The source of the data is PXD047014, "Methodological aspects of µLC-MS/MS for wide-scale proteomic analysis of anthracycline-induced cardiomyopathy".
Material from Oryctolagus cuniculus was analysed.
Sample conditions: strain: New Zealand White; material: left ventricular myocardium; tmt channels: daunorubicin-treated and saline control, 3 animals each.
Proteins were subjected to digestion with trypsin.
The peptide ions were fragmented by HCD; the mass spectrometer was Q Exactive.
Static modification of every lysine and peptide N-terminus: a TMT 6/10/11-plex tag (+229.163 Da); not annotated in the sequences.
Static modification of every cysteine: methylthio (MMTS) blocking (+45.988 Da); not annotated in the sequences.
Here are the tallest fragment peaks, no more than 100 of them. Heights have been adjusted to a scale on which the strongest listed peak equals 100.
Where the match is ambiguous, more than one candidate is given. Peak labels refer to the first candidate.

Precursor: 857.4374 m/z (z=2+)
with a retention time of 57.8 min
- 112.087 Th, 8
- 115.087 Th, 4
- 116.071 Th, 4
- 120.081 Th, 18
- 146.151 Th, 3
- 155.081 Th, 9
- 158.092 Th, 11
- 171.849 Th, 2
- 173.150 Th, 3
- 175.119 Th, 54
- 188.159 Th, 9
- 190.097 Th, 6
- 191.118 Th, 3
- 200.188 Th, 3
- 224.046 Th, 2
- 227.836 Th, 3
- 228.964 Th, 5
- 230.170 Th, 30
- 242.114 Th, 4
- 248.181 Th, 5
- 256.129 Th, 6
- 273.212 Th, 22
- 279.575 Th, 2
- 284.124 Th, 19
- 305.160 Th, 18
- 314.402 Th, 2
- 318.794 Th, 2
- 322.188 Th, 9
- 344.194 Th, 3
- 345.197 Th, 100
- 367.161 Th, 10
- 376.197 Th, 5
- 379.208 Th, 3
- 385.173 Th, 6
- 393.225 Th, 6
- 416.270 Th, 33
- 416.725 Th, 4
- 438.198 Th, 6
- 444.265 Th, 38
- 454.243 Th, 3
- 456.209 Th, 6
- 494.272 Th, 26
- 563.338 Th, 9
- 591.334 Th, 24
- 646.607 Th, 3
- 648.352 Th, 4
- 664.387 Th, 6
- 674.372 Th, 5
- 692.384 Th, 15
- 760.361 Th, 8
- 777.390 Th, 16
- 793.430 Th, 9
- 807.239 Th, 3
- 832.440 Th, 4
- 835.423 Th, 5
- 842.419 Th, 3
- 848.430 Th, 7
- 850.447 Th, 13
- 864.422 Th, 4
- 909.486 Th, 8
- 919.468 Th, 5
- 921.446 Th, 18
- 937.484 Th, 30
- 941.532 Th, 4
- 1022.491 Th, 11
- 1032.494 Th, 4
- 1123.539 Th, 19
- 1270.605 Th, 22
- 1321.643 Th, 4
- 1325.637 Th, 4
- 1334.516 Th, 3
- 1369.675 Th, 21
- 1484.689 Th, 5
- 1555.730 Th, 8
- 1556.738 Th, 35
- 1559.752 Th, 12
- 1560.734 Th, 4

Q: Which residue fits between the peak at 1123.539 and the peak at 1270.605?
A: The gap comes to 147.066. The residue that fits is phenylalanine (F), residue mass 147.068.

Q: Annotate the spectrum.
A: 345.197: b1, 175.119: y1, 444.265: b2, 416.270: a2, 230.170: whole tag, 937.484: b7, 494.272: y4, 591.334: b3, 1270.605: y12, 1369.675: y13, 1123.539: y11, 284.124: internal PGE, 921.446: y9, 120.081: imm. F, 305.160: y2-NH3, 777.390: y7, 692.384: b4, 850.447: b6, 1022.491: y10, 158.092: y1-NH3, 793.430: b5, 322.188: y2, 563.338: a3, 155.081: internal PG, 112.087: imm. R-NH3, 760.361: y7-NH3, 909.486: a7, 848.430: prec-H2O 2+, 393.225: y3, 456.209: internal PGETA, 664.387: a4, 385.173: internal PGET, 919.468: b7-H2O, 376.197: y3-NH3, 674.372: b4-H2O, 864.422: y8, 242.114: internal GSP, 832.440: b6-H2O, 1321.643: b11

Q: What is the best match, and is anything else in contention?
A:
1. DVFTTGSPGETAFR [near certain]